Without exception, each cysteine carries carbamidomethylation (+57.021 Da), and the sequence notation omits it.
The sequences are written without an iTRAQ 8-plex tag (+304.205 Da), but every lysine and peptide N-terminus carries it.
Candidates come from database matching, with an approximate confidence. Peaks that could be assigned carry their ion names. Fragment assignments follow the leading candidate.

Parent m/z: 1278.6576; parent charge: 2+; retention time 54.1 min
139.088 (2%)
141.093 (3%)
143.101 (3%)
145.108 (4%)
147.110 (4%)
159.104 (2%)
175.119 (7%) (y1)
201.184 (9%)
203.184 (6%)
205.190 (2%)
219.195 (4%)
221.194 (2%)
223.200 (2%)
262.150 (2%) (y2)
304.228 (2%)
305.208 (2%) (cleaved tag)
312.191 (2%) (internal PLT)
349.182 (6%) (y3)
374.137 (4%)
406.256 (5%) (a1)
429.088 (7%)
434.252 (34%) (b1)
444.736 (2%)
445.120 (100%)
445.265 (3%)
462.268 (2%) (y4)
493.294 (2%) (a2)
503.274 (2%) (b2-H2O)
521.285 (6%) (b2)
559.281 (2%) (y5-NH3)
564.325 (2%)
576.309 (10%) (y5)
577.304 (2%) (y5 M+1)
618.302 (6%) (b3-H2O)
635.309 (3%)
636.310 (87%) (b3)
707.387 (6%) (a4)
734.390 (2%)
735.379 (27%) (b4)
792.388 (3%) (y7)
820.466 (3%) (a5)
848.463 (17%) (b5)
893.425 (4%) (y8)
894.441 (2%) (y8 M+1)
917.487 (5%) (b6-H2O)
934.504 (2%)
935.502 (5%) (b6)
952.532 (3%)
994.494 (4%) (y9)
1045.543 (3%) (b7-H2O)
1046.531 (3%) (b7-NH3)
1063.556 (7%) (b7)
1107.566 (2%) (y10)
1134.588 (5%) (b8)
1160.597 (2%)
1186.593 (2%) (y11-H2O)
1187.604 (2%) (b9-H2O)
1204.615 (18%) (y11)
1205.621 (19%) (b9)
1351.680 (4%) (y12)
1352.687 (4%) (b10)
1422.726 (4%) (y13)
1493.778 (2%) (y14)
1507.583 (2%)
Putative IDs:
- ESDVLSQAAFPLTTSENISSR, very strong
Formula: C102[13C]7H178N29[15N]O40
Calculated monoisotopic mass: 2555.3022 Da
Precursor mass error: -0.6 ppm
Bond coverage: 19 of 20
Protein match: Golgin B1 (Golgb1, G3V6A8)
Position in protein: 2750-2770
Order taken from the database: S15-E16

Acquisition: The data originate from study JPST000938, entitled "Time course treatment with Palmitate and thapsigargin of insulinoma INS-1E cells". The specimen is from Rattus rattus. The sample: material: INS-1E insulinoma cells; strain: INS-1E. The peptides result from digestion with trypsin. The fragmentation method was HCD, and the measurements were made on LTQ Orbitrap Velos.